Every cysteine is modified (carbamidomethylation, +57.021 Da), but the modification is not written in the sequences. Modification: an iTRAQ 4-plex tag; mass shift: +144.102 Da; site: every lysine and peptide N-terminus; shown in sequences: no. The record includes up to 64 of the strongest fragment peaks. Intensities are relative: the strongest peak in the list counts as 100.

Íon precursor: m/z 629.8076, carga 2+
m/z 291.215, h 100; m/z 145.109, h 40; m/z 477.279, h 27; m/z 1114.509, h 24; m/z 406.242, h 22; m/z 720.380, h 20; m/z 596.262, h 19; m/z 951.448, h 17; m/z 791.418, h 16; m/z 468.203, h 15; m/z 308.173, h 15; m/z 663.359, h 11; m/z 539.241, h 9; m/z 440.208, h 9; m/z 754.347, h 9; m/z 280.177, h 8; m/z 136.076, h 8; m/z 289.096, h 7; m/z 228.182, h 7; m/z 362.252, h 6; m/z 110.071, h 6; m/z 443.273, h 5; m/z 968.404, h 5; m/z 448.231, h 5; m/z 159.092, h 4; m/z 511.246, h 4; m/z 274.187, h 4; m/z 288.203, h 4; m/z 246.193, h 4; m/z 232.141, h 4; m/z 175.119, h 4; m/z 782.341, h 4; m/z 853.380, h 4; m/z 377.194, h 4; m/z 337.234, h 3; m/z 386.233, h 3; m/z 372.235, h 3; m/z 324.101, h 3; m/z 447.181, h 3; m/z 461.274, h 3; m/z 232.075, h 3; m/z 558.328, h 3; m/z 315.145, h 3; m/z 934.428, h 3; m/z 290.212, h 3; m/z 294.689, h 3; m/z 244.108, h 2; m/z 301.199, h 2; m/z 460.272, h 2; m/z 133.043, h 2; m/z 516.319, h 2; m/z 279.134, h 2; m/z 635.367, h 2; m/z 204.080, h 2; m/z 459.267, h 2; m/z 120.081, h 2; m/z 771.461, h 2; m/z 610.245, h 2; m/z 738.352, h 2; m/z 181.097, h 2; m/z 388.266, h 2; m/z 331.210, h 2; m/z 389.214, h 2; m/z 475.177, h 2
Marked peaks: 291.215 is y(1), 406.242 is y(2), 477.279 is y(3), 663.359 is y(4), 720.380 is y(5), 791.418 is y(6), 951.448 is y(7), 308.173 is b(1), 468.203 is b(2), 539.241 is b(3), 596.262 is b(4), 782.341 is b(5), 853.380 is b(6), 968.404 is b(7), 274.187 is y(1)-17, 389.214 is y(2)-17, 459.267 is y(3)-18, 934.428 is y(7)-17, 280.177 is a(1), 440.208 is a(2), 511.246 is a(3), 754.347 is a(5), 204.080 is internal CA-28, 232.075 is internal CA, 244.108 is internal GW, 289.096 is internal CAG, 315.145 is internal AGW, 475.177 is internal CAGW, 133.043 is Imm-C(cam), 136.076 is Imm-Y, 159.092 is Imm-W, 145.109 is intact tag
Match: YCAGWADK [99%]
Formula: C51[13C]6H83N13[15N]2O15S | Calculated mass: 1257.6056 Da | Precursor error: -3.9 ppm | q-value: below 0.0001 | Protein: Aldehyde dehydrogenase 1A1 (Aldh1a1, P24549) | Residues: 132-139 | Species: Mus musculus | Precursor neutral mass: 1257.601 Da | Order taken from the database: none

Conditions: Sample source (organism): Mus musculus. The sample: material: sperm; itraq mix: Cmtm4 knockout and wild type. Proteins were subjected to digestion with trypsin. Run on Q Exactive.